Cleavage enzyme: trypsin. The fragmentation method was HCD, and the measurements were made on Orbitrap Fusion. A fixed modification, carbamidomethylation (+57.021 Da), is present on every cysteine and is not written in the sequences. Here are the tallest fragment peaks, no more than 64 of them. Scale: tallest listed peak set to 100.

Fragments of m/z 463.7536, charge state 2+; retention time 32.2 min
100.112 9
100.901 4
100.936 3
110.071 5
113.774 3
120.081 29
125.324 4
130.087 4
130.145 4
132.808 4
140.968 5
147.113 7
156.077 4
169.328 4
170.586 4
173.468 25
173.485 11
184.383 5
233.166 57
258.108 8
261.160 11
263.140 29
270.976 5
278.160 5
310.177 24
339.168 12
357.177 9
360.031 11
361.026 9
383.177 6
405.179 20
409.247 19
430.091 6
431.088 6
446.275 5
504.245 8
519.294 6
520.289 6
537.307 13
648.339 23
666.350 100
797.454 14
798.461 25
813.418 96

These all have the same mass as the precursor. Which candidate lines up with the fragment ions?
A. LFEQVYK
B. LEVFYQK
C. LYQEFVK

(A)

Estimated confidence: 99%
Ion assignments: {"147.113": "y(1)", "310.177": "y(2)", "409.247": "y(3)", "537.307": "y(4)", "666.350": "y(5)", "813.418": "y(6)", "261.160": "b(2)", "130.087": "y(1)-NH3", "519.294": "y(4)-H2O", "648.339": "y(5)-H2O", "233.166": "a(2)", "258.108": "internal-EQ", "263.140": "internal-VY", "339.168": "internal-EQV-H2O", "357.177": "internal-EQV", "405.179": "internal-FEQ", "504.245": "internal-FEQV", "120.081": "imm F"}